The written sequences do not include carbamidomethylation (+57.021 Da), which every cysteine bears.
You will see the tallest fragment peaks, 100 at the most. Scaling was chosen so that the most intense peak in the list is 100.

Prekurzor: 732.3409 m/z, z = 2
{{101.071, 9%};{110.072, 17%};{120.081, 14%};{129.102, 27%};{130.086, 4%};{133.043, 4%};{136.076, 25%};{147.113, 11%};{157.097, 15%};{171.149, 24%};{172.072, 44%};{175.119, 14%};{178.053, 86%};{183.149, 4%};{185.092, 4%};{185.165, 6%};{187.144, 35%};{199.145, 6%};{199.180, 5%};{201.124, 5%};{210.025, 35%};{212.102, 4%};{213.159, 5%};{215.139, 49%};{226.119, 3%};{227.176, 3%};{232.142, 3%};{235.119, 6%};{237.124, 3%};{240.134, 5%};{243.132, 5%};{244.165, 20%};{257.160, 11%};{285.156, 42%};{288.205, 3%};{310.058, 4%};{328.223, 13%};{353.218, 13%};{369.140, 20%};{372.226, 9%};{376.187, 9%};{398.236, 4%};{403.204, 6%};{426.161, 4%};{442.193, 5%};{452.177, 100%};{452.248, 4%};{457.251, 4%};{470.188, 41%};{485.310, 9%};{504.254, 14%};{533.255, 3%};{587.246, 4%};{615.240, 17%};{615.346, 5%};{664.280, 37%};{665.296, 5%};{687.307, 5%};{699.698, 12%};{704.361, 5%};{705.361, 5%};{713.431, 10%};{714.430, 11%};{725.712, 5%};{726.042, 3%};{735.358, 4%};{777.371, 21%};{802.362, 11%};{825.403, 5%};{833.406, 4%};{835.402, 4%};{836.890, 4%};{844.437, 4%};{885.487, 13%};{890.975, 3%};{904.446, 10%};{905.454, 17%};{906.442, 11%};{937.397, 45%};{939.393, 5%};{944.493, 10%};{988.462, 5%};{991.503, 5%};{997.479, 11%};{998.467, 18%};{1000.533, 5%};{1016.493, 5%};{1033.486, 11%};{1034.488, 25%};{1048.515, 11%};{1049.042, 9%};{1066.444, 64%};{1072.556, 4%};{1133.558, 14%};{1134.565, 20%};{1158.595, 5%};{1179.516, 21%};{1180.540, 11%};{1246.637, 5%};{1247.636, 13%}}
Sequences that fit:
  GNLLQ[+0.9840]CICTGNGR [0.99]
PTMs: deamidation on Q5; Monoisotopic mass: 1462.6657 Da; Precursor error: +1.1 ppm; Source protein: Fibronectin (FN1, P02751); Taxon: Homo sapiens; Observed mass: 1462.667 Da; Order not fixed by the main ion series: G1-N2, G10-N11
Peak annotations:
  133.043 imm C(cam)
  172.072 b(2)
  175.119 y(1)
  232.142 y(2)
  257.160 a(3)
  285.156 b(3)
  398.236 b(4)
  403.204 y(4)
  504.254 y(5)
  664.280 y(6)
  687.307 b(6)
  777.371 y(7)
  937.397 y(8)
  1066.444 y(9)
  1179.516 y(10)

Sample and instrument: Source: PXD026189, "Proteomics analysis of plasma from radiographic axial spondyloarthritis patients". The sample was taken from Homo sapiens. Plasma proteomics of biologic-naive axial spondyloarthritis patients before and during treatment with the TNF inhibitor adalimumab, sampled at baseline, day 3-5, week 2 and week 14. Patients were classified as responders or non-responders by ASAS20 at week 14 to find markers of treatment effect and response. Conditions of this sample: material: depleted plasma; time: baseline; treatment: none (pre-treatment); clinical group: axial spondyloarthritis, responder. Digestion of the proteins employed trypsin. Mass spectrometer used: Q Exactive HF.